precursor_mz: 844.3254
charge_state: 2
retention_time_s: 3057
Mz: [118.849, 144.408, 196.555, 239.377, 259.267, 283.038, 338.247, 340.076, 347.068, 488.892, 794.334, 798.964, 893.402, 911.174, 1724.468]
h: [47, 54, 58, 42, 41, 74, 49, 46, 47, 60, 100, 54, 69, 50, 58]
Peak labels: 794.334: y7, 893.402: y8
Candidates:
  EAMDGC[+57.0215]MVEESNGMK: tentative

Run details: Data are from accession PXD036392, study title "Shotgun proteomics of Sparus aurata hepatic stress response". Sample origin: Sparus aurata. Experimental condition: material: liver; trial: net handling; time: 45 days. Protein cleavage by trypsin. Data acquired on Q Exactive.